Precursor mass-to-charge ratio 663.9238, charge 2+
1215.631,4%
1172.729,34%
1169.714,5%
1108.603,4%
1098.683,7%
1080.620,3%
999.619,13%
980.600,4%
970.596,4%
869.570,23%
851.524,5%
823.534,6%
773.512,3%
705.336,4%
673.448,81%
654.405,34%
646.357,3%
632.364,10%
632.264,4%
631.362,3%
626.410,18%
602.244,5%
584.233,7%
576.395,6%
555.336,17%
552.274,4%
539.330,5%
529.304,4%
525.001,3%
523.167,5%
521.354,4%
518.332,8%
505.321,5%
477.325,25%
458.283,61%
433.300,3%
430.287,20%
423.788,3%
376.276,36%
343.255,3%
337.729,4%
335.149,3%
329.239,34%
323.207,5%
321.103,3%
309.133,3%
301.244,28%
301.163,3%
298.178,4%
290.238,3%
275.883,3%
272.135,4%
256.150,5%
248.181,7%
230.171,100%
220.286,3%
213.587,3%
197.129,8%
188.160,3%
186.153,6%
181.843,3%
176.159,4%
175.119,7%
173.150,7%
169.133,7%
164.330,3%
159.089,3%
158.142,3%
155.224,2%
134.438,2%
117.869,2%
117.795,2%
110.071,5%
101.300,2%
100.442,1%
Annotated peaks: 169.133 (PV-CO internal); 197.129 (PV internal); 230.171 (whole tag); 298.178 (PVT internal); 301.244 (a1); 329.239 (b1); 376.276 (y1); 430.287 (a2); 458.283 (b2); 477.325 (y2); 555.336 (b3); 576.395 (y3); 626.410 (a4); 654.405 (b4); 673.448 (y4); 869.570 (y6); 980.600 (y7-H2O)
First choice: (+229.16)-VEPVPVTK(+229.16)
Conf.: confident, 99%
Chemical formula: C56[13C]8H109N11[15N]2O16
Mass error: +0.5 ppm
Explained intensity: 65%
Precursor neutral mass: 1325.833 Da
Order not shown by the fragments: none

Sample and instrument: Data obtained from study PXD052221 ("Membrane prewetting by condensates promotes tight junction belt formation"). Biological source: Canis lupus familiaris. Experimental condition: strain: MDCK-II. Protein cleavage by trypsin. The measurements were made on Orbitrap Fusion Lumos.